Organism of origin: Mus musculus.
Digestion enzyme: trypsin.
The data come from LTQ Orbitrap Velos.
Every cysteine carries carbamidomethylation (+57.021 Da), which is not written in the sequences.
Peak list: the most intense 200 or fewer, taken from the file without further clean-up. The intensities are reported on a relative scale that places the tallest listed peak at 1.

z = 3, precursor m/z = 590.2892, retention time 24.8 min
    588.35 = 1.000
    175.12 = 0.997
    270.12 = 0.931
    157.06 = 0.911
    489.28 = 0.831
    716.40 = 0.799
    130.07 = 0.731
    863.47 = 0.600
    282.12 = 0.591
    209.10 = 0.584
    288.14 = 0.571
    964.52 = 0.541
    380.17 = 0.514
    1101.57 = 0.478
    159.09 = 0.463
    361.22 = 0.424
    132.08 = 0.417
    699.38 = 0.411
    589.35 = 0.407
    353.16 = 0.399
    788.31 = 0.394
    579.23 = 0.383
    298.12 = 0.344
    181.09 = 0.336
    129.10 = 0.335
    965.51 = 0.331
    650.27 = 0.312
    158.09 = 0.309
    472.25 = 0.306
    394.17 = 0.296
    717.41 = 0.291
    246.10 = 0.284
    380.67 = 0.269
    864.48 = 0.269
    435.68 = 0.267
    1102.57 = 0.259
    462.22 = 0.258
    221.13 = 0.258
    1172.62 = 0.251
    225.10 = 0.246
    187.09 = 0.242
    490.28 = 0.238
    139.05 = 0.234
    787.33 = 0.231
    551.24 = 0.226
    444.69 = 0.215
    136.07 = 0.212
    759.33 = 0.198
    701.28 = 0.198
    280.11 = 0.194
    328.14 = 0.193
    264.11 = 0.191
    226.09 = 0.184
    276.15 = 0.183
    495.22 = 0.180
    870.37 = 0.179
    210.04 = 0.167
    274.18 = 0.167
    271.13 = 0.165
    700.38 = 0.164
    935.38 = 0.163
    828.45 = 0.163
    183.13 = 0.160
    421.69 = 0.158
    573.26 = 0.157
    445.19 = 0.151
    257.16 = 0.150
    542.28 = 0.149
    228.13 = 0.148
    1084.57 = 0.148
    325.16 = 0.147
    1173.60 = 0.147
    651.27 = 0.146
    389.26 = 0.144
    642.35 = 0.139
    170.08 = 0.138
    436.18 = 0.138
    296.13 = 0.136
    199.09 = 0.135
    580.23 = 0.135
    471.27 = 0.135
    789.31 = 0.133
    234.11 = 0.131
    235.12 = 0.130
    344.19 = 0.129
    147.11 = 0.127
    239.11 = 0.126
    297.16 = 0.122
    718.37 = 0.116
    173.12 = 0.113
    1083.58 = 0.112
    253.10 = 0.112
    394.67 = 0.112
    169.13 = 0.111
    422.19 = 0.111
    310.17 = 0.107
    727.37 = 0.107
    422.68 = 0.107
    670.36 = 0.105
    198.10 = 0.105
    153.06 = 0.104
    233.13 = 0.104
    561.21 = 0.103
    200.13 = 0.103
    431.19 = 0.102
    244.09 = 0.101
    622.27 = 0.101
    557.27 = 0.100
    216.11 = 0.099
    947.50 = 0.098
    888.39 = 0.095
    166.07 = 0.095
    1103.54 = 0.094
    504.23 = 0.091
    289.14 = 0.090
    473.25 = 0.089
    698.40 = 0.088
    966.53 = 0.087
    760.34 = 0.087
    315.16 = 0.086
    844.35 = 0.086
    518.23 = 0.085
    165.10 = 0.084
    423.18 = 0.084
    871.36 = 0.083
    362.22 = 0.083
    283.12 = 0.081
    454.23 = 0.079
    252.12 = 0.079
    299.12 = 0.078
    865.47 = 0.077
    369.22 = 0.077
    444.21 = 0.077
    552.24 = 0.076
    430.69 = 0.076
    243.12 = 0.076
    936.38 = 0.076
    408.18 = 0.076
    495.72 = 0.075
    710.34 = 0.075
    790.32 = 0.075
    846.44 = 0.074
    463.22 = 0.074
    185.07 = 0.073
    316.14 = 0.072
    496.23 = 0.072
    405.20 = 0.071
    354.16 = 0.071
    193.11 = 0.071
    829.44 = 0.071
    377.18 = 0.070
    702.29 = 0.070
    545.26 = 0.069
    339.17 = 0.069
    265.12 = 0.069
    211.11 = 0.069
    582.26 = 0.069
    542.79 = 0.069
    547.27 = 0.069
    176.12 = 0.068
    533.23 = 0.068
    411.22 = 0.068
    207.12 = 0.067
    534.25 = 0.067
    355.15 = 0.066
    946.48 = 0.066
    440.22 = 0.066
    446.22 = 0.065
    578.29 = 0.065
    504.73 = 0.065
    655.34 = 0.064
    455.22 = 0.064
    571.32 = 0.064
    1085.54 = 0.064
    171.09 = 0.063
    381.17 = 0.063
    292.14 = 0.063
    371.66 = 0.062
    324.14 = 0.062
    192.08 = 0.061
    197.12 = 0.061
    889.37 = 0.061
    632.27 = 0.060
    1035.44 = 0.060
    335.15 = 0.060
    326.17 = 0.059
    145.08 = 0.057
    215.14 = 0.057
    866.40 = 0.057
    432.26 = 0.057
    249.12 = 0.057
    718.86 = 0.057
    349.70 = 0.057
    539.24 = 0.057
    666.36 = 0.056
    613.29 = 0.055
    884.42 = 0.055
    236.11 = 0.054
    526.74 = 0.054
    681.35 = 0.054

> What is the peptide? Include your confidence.
EWGSHAHTFQVQSVR (firm, 99%)

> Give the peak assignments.
mz,ion
175.12,y1
361.22,y3
489.28,y4
588.35,y5
716.40,y6
863.47,y7
964.52,y8
1101.57,y9
1172.62,y10
655.34,y11++
727.37,y13++
257.16,y2-NH3
344.19,y3-NH3
471.27,y4-H2O
472.25,y4-NH3
571.32,y5-NH3
698.40,y6-H2O
699.38,y6-NH3
349.70,y6-H2O++
846.44,y7-NH3
947.50,y8-NH3
542.28,y9-H2O++
298.12,b2-H2O
579.23,b5-H2O
650.27,b6-H2O
787.33,b7-H2O
394.17,b7-H2O++
444.69,b8-H2O++
1035.44,b9-H2O
225.10,int. SH
228.13,int. QV
249.12,int. TF
296.13,int. SHA
297.16,int. VQS-H2O
315.16,int. VQS
353.16,int. GSHA
377.18,int. TFQ
159.09,Imm-W
176.12,y1 13C
299.12,b2-H2O 13C
354.16,int. GSHA 13C
362.22,y3 13C
394.67,b7-H2O++ 13C
445.19,b8-H2O++ 13C
473.25,y4-NH3 13C
490.28,y4 13C
542.79,y9-H2O++ 13C
580.23,b5-H2O 13C
589.35,y5 13C
651.27,b6-H2O 13C
700.38,y6-NH3 13C
717.41,y6 13C
864.48,y7 13C
1102.57,y9 13C

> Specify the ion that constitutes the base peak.
The ion observed at m/z 588.35 is y5. It represents the last 5 residues (VQSVR), charge 1+.

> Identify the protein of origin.
Beta-crystallin A4 (Cryba4, Q9JJV0), residues 178 to 192.